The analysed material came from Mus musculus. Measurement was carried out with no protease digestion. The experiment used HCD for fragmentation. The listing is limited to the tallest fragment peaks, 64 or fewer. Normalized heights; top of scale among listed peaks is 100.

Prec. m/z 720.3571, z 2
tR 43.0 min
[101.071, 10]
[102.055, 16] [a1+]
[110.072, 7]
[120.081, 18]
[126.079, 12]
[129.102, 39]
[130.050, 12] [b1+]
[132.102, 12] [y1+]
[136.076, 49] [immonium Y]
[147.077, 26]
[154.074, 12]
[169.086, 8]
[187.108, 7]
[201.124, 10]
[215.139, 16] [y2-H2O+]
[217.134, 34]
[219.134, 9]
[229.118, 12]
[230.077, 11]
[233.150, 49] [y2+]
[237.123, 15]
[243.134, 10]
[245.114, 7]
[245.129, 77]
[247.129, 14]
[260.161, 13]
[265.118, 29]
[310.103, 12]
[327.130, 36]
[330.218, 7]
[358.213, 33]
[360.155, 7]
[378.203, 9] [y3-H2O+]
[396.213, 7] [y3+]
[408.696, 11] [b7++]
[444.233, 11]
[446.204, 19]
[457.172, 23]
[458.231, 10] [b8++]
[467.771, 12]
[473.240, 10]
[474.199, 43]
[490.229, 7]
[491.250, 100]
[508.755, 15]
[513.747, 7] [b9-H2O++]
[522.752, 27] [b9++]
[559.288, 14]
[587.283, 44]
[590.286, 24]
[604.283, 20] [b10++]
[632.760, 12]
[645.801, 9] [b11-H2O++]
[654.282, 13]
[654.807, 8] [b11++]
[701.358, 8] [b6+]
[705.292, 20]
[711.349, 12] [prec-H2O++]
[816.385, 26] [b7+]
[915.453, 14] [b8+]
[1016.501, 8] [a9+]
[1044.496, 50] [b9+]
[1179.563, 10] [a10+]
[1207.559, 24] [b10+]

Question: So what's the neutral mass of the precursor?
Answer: From (m/z − 1.00728) × 2 we get 1438.700 Da.

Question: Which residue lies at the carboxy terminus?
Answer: Leucine or isoleucine, L/I.

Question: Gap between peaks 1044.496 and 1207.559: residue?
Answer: The spacing of 163.063 matches tyrosine (Y), whose residue mass is 163.063.

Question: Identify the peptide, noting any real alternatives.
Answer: [+42.0106]-SRKASEDVEYTL (high, 99%)

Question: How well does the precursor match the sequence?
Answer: The m/z calculates to 720.3543, so the error is +3.9 ppm.

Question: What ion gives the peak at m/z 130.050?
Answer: The ion at m/z 130.050 is b1+, corresponding to the first residue (S), charge 1+.

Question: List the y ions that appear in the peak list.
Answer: y1, y2 and y3.